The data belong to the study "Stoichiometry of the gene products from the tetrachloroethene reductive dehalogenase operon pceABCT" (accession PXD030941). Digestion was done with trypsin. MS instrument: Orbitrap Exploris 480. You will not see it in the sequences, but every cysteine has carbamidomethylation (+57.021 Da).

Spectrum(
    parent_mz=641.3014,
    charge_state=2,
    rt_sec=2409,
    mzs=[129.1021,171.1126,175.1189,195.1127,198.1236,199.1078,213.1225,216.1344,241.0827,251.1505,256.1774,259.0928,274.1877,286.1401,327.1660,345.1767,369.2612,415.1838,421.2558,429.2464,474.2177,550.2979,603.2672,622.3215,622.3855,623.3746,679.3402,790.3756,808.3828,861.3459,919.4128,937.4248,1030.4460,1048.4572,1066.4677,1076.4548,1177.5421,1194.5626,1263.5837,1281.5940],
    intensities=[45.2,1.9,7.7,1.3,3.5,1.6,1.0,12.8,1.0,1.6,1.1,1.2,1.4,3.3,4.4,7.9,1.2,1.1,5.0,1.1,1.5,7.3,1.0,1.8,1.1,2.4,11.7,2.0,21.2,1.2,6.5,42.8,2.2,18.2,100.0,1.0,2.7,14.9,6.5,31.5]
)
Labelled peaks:
- y1+, 175.12
- b2-H2O+, 198.12
- b2-NH3+, 199.11
- b2+, 216.13
- int(EE-H2O), 241.08
- y2-H2O+, 256.18
- int(EE), 259.09
- y2+, 274.19
- b3-H2O+, 327.17
- b3+, 345.18
- y3+, 421.26
- b4+, 474.22
- y4+, 550.30
- b5+, 603.27
- y5+, 679.34
- y6-H2O+, 790.38
- y6+, 808.38
- b7+, 861.35
- y7-H2O+, 919.41
- y7+, 937.42
- y8-H2O+, 1048.46
- y8+, 1066.47
- y9-NH3+, 1177.54
- y9+, 1194.56
- p+, 1281.59
Best match: SKEEEEEFVR
Posterior probability: 0.99
Mods: none; Theoretical neutral mass: 1280.5885 Da; Error: -0.2 ppm; Intensity explained: 81%; Bonds covered: 9 of 9; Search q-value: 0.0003